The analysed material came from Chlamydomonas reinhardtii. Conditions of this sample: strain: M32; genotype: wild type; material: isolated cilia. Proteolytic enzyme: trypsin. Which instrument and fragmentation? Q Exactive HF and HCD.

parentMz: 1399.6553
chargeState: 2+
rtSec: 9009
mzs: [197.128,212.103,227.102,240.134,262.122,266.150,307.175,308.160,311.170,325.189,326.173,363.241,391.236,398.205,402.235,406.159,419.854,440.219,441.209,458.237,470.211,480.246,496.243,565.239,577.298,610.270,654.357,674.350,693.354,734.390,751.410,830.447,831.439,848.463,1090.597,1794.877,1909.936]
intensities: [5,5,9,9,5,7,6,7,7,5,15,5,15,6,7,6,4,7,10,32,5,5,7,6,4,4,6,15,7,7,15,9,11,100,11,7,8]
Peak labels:
ion	m/z
int PV	197.128
b2	212.103
int EP	227.102
b3-H2O	307.175
b3-NH3	308.160
b3	325.189
int PLD	326.173
int PPPV	391.236
b4	440.219
y4-NH3	441.209
y4	458.237
int PVPAD	480.246
int PPVPAD	577.298
y6	654.357
y7-NH3	734.390
y7	751.410
y8-H2O	830.447
y8-NH3	831.439
y8	848.463
y10	1090.597
y16	1794.877
Potential peptides:
1. NPLDTSNFDNFDNVDLEPPPVPADR - probable, 90%
Mods: none; Molecular formula: C122H180N32O44; Monoisotopic mass: 2797.2831 Da; Matched intensity: 73%; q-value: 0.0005; Protein match: cGMP-dependent protein kinase (CPKG1, Q695H0); Order not shown by the fragments: N1-P2, T5-D9, N10-D15, L16-E17, P20-V21, P22-R25